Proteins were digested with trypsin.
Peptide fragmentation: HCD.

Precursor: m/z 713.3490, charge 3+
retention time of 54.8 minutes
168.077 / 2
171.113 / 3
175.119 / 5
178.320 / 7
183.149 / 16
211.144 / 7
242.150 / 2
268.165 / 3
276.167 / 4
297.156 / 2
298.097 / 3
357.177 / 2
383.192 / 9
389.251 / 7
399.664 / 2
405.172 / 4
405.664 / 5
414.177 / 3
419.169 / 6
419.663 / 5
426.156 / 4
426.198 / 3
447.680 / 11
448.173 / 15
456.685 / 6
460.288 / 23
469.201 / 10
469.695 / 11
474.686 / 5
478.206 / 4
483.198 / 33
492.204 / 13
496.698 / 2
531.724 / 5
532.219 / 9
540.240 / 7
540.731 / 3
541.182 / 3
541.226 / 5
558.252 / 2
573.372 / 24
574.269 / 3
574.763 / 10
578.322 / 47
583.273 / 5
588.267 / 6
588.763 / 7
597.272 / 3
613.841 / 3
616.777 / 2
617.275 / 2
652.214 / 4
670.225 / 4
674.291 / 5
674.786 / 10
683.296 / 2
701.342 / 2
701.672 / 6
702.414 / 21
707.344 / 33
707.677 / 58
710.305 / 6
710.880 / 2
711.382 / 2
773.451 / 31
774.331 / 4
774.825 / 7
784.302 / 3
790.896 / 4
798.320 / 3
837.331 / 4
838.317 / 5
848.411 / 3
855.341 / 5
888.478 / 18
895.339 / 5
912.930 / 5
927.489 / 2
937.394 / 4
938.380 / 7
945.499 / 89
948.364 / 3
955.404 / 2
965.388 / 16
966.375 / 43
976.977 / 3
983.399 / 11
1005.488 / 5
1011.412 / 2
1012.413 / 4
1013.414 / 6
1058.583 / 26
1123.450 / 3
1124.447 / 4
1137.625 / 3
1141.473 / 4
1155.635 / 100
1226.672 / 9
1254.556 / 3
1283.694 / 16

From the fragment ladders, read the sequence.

The precursor appears at m/z 713.3490 with charge 3+; its neutral mass is 2137.025 Da.

Series: y; read from: C-terminus; start: water plus a proton (19.018):
y1 175.119: +156.101 = R
y2 276.167: +101.048 = T
y3 389.251: +113.084 = L/I
y4 460.288: +71.037 = A
y5 573.372: +113.084 = L/I
y6 702.414: +129.042 = E
y7 773.451: +71.037 = A
y8 888.478: +115.027 = D
y9 945.499: +57.021 = G
y10 1058.583: +113.084 = L/I
y11 1155.635: +97.052 = P
y12 1226.672: +71.037 = A
y13 1283.694: +57.022 = G
Difference between MH+ and the last y ion: 854.34 = an unresolved gap

b ladder as read from the N-terminus, with a proton (1.007) as the base:
b? 558.252: +557.245 = an unresolved gap
b? 855.341: +297.089 = a gap that fits C(+57.02) + H (order open)
b? 983.399: +128.058 = a gap that fits Q, or A + G (order open)

Partial sequence: [gap 557.245][gap 297.089]GAPLGDAELALTR. L stands for leucine or isoleucine, which have the same mass.

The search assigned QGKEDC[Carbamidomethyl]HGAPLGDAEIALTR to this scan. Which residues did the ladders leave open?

QGKED weighs 557.245, for the gap of 557.245.
C[Carbamidomethyl]H weighs 297.090, for the gap of 297.089.
The whole peptide comes to 2137.022 Da, against 2137.025 measured.

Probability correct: 99%
Fragment matches: 1155.635 y11; 945.499 y9; 707.677 p-NH3^3+; 578.322 y11^2+; 966.375 b9-NH3; 483.198 b9-H2O^2+; 707.344 p-H2O^3+; 773.451 y7; 1058.583 y10; 573.372 y5; 460.288 y4; 702.414 y6; 888.478 y8; 965.388 b9-H2O; 183.149 internal PL-CO; 1283.694 y13; 448.173 b8-NH3^2+; 492.204 b9^2+; 447.680 b8-H2O^2+; 983.399 b9; 674.786 b13-NH3^2+; 383.192 internal PLGD; 1226.672 y12; 532.219 b10-NH3^2+; 588.763 b11-NH3^2+; 211.144 internal PL; 389.251 y3; 540.240 b5-H2O; 774.825 b15-NH3^2+; 419.169 b7-H2O^2+; 588.267 b11-H2O^2+; 456.685 b8^2+; 710.305 b14-NH3^2+; 912.930 y17^2+; 838.317 b7-NH3; 541.226 b5-NH3; 531.724 b10-H2O^2+; 855.341 b7; 419.663 b7-NH3^2+; 583.273 internal PLGDAE; 175.119 y1; 1005.488 y19^2+; 674.291 b13-H2O^2+; 895.339 b8-NH3; 790.896 y15^2+; 774.331 b15-H2O^2+; 426.156 internal C[Carbamidomethyl]HGA; 276.167 y2; 837.331 b7-H2O; 976.977 y18^2+; 171.113 internal LG; 613.841 y12^2+; 426.198 b4-NH3; 268.165 internal PLG; 848.411 y16^2+; 298.097 internal C[Carbamidomethyl]H; 540.731 b10^2+; 1137.625 y11-H2O; 597.272 b11^2+; 168.077 b2-H2O; 357.177 internal LGDA; 683.296 b13^2+; 297.156 b3-NH3; 617.275 b12-NH3^2+; 955.404 a9; 927.489 y9-H2O; 558.252 b5; 711.382 y14^2+ isotope; 710.880 y14^2+; 616.777 b12-H2O^2+